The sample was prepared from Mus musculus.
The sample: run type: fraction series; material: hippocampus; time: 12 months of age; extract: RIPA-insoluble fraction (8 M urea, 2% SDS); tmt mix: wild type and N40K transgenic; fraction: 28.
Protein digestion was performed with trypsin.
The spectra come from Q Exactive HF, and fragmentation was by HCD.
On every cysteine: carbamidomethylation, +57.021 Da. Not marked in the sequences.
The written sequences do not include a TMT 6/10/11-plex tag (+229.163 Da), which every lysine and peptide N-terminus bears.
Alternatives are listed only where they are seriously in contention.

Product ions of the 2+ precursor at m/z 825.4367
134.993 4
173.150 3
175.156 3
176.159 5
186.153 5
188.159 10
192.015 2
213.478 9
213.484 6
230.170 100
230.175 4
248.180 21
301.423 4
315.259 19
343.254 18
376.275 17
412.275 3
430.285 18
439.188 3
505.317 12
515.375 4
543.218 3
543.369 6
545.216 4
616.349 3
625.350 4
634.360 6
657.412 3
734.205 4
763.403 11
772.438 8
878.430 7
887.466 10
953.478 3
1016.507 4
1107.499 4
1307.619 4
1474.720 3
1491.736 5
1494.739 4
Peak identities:
376.275: y(1)
505.317: y(2)
634.360: y(3)
763.403: y(4)
878.430: y(5)
1107.499: y(7)
1307.619: y(9)
343.254: b(1)
430.285: b(2)
543.369: b(3)
657.412: b(4)
772.438: b(5)
887.466: b(6)
1016.507: b(7)
616.349: y(3)-H2O
412.275: b(2)-H2O
315.259: a(1)
515.375: a(3)
230.170: whole tag
Peptide matches:
  ISLNDDEEEK | confident
Elemental formula: C64[13C]8H118N14[15N]2O27; Calculated mass: 1648.8561 Da; Precursor mass error: +1.6 ppm; Intensity explained: 70%; Backbone bonds with an ion: 9 of 9; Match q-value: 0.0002; Observed mass: 1648.859 Da; Order not shown by the fragments: none